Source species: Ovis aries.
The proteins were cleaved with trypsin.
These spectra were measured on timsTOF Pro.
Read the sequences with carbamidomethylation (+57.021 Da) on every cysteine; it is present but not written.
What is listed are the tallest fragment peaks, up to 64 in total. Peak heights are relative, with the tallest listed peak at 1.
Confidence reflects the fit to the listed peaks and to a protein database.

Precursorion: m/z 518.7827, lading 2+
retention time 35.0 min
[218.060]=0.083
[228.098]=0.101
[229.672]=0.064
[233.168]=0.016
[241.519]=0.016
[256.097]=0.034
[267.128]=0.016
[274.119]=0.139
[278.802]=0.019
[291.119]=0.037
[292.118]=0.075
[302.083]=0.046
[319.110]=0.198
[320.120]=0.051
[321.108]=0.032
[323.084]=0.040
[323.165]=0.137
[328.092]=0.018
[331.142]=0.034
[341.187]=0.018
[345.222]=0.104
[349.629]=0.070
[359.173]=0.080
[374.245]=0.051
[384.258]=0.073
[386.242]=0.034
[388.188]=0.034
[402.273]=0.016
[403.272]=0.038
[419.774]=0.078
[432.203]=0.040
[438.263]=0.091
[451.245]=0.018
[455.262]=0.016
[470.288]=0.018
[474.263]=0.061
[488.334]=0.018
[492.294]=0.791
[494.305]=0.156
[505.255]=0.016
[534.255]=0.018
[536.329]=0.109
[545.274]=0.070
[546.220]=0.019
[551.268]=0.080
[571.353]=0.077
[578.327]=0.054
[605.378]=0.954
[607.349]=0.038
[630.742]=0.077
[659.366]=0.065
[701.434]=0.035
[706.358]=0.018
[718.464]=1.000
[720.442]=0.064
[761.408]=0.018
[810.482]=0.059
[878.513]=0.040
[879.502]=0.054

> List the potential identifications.
TGCLLFLGR
ID confidence: 98%

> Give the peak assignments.
718.46 -> y6, 605.38 -> y5, 492.29 -> y4, 319.11 -> b3, 345.22 -> y3, 218.06 -> int(GC), 545.27 -> b5, 374.25 -> int(LLF), 701.43 -> y6-NH3, 331.14 -> int(GCL)

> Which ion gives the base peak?
The peak at m/z 718.464 comes from y6, that is, the last 6 residues (LLFLGR), charge 1+.

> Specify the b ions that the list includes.
b3 and b5.

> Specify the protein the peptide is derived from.
Serpin family D member 1 (SERPIND1, A0AC11CQF9), residues 482 to 490.